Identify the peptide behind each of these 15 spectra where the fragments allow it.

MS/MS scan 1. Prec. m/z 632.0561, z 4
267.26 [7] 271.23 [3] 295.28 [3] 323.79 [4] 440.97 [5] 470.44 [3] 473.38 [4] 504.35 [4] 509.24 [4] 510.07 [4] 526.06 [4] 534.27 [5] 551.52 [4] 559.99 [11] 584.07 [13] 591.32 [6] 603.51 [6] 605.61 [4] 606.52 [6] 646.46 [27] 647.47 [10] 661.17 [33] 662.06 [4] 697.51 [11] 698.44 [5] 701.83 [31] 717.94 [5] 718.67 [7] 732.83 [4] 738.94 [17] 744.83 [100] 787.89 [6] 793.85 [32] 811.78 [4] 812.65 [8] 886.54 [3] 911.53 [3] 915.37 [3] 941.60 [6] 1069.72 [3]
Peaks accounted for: none
First choice: none found

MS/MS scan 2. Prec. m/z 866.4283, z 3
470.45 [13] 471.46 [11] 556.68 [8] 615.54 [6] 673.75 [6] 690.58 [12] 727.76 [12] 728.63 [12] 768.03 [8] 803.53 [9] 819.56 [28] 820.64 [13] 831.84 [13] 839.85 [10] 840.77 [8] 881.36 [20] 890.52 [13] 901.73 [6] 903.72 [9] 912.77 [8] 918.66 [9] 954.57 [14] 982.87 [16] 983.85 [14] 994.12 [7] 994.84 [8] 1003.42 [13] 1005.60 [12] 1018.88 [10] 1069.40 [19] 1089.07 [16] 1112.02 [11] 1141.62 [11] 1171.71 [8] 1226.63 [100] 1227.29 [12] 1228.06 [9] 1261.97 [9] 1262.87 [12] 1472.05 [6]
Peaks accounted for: 615.54 y(7)-H2O, 690.58 y(8), 819.56 y(9), 820.64 y(9) 13C, 901.73 y(10)-NH3, 903.72 y(18)²⁺, 918.66 y(10), 954.57 b(18)²⁺, 994.12 y(20)-H2O²⁺, 1003.42 y(20)²⁺, 1005.60 y(11), 1018.88 b(20)²⁺, 1069.40 b(21)²⁺, 1262.87 b(12)
First choice: N[+0.9840]GFSSVQATQLQTTQSVEGATGSAVK, 0.40; or NGFSSVQATQLQ[+0.9840]TTQSVEGATGSAVK, 0.15; or NGFSSVQATQ[+0.9840]LQTTQSVEGATGSAVK, 0.10; or NGFSSVQ[+0.9840]ATQLQTTQSVEGATGSAVK, 0.10; or something else, 0.25
The site of the modification is ambiguous.

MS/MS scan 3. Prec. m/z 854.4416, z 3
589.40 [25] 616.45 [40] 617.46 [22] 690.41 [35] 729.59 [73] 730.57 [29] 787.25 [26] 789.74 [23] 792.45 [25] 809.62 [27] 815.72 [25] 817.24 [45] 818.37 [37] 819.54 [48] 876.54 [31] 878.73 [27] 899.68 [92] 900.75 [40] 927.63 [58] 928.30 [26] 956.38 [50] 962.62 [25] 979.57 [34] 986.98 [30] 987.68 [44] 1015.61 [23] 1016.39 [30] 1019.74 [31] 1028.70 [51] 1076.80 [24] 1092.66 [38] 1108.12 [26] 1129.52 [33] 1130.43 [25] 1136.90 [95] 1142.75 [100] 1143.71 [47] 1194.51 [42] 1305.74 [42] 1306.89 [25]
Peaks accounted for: 589.40 y(4), 690.41 y(5), 787.25 b(15)²⁺, 876.54 y(7), 927.63 b(18)-H2O²⁺, 986.98 b(19)²⁺, 1016.39 b(10), 1108.12 b(21)²⁺, 1129.52 b(11), 1130.43 b(11) 13C, 1194.51 b(22)²⁺
First choice: FLTALAQDGVINEEALSVTELD[+57.0215]R, 0.25; or FLTALAQDGVINEEALSVTE[+57.0215]LDR, 0.10; or something else, 0.65
The site of the modification is ambiguous.

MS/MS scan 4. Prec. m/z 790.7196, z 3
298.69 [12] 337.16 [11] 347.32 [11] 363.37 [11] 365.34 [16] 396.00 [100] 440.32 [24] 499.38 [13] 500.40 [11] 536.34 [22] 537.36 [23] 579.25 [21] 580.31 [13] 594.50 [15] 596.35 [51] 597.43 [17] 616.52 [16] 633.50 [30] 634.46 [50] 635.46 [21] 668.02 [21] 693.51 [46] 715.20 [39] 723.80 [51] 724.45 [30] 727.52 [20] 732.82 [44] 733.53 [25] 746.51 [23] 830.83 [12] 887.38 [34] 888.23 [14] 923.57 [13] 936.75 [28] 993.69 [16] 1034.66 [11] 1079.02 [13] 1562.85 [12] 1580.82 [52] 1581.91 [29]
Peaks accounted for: 298.69 y(6)²⁺, 347.32 y(7)²⁺, 396.00 y(8)²⁺, 499.38 y(5), 596.35 y(6), 597.43 y(6) 13C, 693.51 y(7), 724.45 y(15)²⁺, 830.83 b(16)-H2O²⁺ or b(16)-NH3²⁺, 923.57 b(8), 936.75 b(18)²⁺, 1562.85 b(15)-H2O, 1580.82 b(15), 1581.91 b(15) 13C
First choice: TLSS[+79.9663]PSNRPSGETSVPPPPAVGR, 0.65; or TLS[+79.9663]SPSNRPSGETSVPPPPAVGR, 0.05; or something else, 0.30
The site of the modification is ambiguous.

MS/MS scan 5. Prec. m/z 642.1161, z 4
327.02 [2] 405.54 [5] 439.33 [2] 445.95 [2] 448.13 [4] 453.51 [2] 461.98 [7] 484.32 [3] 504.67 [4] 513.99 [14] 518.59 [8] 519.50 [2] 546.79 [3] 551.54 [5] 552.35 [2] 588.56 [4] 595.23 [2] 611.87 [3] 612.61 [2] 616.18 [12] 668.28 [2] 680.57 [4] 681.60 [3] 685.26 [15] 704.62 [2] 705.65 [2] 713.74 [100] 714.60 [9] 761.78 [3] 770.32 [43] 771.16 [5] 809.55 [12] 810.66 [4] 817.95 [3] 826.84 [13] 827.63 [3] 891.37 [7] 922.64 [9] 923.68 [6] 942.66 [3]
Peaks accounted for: 461.98 b(9)²⁺, 484.32 b(5), 518.59 b(10)²⁺, 713.74 y(19)³⁺, 809.55 b(8), 810.66 b(8) 13C, 922.64 b(9), 923.68 b(9) 13C
First choice: KNLAGPVEIIGNIM[+57.0215]EISNLLNKK, 0.15; or KNLAGPVEIIGNIMEISNLLNK[+57.0215]K, 0.10; or KNLAGPVEIIGNIME[+57.0215]ISNLLNKK, 0.10; or something else, 0.65
The site of the modification is ambiguous.

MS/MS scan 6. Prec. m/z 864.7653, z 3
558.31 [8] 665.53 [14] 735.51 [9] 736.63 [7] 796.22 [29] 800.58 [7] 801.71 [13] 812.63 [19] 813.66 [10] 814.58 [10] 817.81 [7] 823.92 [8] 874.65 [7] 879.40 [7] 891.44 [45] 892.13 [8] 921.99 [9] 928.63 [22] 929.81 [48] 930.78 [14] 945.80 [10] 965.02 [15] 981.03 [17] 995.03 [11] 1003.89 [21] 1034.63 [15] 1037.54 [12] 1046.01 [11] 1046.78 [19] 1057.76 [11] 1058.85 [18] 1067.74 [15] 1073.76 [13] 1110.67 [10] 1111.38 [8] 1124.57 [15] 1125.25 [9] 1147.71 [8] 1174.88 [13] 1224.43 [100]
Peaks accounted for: 665.53 y(5), 735.51 b(6), 812.63 y(6), 813.66 y(6) 13C, 814.58 y(13)²⁺, 817.81 b(14)²⁺, 879.40 y(14)²⁺, 929.81 y(15)²⁺, 1046.01 b(17)²⁺, 1073.76 y(8)
First choice: [+27.9949]-GFLNQFTEDKPTLNFFYQQVK, 0.35; or something else, 0.65

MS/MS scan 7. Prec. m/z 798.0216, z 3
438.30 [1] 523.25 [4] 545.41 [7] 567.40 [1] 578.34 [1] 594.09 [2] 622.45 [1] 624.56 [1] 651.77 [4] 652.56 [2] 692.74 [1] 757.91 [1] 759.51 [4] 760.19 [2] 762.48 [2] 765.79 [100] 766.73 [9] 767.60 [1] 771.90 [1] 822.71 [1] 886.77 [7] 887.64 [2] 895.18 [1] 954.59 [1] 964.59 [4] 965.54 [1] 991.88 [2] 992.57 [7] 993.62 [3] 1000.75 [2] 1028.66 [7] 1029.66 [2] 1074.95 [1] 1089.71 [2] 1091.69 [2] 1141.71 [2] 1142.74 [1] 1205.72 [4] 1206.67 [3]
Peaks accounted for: 523.25 y(5)-H3PO4, 545.41 y(10)-H3PO4²⁺, 765.79 p-H3PO4³⁺, 886.77 b(15)²⁺, 964.59 a(8), 1089.71 y(10)-H3PO4, 1091.69 b(9), 1205.72 b(10), 1206.67 b(10) 13C
First choice: FFEARPEDVNPPKEDYGSS[+79.9663]K, 0.35; or FFEARPEDVNPPKEDYGS[+79.9663]SK, 0.30; or something else, 0.35
The site of the modification is ambiguous.

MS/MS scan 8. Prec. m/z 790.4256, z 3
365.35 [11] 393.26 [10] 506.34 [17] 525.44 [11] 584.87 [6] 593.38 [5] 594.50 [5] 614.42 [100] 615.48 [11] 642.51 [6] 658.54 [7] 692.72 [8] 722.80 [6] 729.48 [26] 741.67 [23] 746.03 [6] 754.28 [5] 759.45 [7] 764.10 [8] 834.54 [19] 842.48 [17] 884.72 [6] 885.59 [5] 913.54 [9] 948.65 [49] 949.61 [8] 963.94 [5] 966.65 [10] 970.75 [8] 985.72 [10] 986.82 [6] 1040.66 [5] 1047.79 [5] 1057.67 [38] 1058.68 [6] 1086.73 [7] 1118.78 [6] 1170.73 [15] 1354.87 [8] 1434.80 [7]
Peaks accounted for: none
First choice: not identified

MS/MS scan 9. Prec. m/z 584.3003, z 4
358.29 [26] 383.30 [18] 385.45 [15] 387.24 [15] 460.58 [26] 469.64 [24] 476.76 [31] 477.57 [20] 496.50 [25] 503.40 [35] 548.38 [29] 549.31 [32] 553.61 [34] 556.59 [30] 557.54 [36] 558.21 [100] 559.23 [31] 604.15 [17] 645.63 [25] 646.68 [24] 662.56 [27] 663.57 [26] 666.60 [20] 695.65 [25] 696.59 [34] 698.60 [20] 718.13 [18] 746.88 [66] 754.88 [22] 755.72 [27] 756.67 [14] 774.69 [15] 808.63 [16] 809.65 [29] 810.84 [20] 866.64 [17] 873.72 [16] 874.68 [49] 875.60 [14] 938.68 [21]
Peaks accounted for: none
First choice: none found

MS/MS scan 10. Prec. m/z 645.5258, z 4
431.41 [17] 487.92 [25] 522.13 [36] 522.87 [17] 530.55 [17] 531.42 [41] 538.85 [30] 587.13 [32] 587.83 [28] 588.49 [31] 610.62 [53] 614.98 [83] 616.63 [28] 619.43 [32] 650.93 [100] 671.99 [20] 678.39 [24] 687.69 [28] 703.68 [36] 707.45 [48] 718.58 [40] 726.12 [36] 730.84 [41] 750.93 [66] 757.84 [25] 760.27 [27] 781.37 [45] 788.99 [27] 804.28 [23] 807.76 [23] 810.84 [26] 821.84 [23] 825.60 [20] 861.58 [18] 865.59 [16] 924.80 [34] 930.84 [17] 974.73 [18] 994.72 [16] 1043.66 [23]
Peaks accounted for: none
First choice: unassigned

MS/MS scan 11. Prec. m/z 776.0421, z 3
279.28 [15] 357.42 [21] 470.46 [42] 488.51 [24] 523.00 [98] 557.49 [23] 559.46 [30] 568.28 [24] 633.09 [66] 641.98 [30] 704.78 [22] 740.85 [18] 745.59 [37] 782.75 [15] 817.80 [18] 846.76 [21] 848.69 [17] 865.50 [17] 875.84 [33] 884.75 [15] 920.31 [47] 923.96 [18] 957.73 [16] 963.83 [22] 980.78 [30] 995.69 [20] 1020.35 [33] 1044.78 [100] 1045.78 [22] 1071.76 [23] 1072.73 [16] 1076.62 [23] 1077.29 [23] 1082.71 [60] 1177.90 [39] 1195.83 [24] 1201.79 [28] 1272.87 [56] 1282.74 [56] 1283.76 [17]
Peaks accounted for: 470.46 y(4)-H2O, 488.51 y(4), 523.00 y(9)²⁺, 559.46 y(5), 633.09 b(10)-H2O²⁺, 641.98 b(10)²⁺, 740.85 b(12)²⁺, 745.59 y(6), 846.76 y(7), 865.50 b(6), 884.75 b(14)²⁺, 920.31 b(15)²⁺, 963.83 b(16)²⁺, 1020.35 b(17)²⁺, 1044.78 y(9), 1045.78 y(9) 13C, 1076.62 b(18)²⁺, 1282.74 b(10), 1283.76 b(10) 13C
First choice: [+42.0106]-VFHYFESNSEPTTWASIIR, 0.70; or something else, 0.30

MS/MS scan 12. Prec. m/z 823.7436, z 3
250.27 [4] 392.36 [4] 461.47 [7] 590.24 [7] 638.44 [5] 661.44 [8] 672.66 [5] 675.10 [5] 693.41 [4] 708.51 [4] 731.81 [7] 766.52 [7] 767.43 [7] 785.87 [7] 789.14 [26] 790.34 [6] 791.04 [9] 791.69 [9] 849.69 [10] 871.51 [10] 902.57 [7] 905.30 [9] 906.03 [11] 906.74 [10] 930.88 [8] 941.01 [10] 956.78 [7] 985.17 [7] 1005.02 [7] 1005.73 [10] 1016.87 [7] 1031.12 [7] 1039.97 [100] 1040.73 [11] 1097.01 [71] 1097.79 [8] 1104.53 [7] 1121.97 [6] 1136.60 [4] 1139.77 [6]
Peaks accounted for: 250.27 a(2), 392.36 b(3), 590.24 y(6), 661.44 y(7), 789.14 y(8), 790.34 y(8) 13C, 791.04 y(15)-H2O²⁺, 849.69 y(16)²⁺, 871.51 b(8), 902.57 y(9), 905.30 b(16)²⁺, 906.03 y(17)²⁺, 1005.02 b(18)²⁺, 1039.97 y(20)²⁺, 1097.01 y(21)²⁺, 1136.60 y(11)
First choice: [+57.0215]-GYNPGLLVHPDLAYLQAEGGGDR, 0.70; or something else, 0.30

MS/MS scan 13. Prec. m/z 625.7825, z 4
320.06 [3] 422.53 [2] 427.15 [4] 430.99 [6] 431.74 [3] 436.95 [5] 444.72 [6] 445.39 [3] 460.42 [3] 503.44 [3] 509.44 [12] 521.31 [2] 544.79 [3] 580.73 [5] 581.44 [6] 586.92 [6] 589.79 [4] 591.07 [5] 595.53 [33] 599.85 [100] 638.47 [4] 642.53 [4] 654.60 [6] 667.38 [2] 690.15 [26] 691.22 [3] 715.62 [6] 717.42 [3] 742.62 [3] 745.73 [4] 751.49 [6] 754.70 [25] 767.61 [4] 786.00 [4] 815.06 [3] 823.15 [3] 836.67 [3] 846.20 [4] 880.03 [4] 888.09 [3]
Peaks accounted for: 509.44 b(9)²⁺, 544.79 b(10)²⁺, 581.44 y(5), 642.53 y(10)²⁺
First choice: GSEHLNSYEAEWDM[+57.0215]VNTVSFK, 0.20; or GSEHLNSYEAEWD[+57.0215]MVNTVSFK, 0.10; or GSEHLNSYEAE[+57.0215]WDMVNTVSFK, 0.05; or something else, 0.65
The site of the modification is ambiguous.

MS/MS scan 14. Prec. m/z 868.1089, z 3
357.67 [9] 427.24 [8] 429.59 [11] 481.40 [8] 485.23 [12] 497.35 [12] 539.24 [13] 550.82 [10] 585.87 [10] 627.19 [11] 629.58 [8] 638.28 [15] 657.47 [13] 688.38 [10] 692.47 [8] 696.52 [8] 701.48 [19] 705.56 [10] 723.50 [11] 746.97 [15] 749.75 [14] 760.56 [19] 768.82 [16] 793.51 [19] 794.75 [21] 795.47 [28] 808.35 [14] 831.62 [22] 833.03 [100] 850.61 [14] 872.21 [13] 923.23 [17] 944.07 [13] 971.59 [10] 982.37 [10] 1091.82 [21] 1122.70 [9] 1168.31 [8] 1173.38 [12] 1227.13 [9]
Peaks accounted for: 550.82 y(9)²⁺, 808.35 b(14)²⁺ or y(14)²⁺
First choice: [+57.0215]-DRMVNSNLASVEELKEIDVEVR, 0.15; or DRM[+57.0215]VNSNLASVEELKEIDVEVR, 0.10; or D[+57.0215]RMVNSNLASVEELKEIDVEVR, 0.10; or something else, 0.65
The site of the modification is ambiguous.

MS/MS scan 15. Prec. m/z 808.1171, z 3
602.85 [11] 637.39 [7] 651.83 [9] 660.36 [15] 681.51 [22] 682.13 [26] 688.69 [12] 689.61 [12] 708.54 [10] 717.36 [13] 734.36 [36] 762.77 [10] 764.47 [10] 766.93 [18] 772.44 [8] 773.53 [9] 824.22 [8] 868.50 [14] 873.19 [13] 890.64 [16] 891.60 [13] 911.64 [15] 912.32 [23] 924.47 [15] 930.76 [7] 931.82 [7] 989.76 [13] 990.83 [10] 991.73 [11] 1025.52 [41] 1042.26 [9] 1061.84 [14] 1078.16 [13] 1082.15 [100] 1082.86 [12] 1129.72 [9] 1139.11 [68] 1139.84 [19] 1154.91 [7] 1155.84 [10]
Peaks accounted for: 681.51 b(13)²⁺, 911.64 b(17)²⁺, 930.76 y(8), 1025.52 b(19)²⁺, 1129.72 b(21)-H2O²⁺, 1139.11 b(21)²⁺
First choice: [+42.0106]-KNLAGPVEIIGNIMEISNLLNK, 0.30; or something else, 0.70

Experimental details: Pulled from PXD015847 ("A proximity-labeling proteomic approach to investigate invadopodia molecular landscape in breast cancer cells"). Sample organism: Homo sapiens. BioID proximity biotinylation was used to map the in-cell neighbours of the invadopodia protein Tks5 in MDA-MB-231 breast cancer cells seeded on gelatin. Biotinylated proteins captured from cells expressing full-length Tks5-BirA*, PX-domain-deleted Tks5-BirA* (short form, not localized to invadopodia) or BirA* alone were compared by label-free quantification, with biological duplicates each injected three times. Digestion protease: trypsin. For these measurements the instrument was LTQ Orbitrap Velos. Fragments were measured at unit resolution, so match them within 0.5 m/z.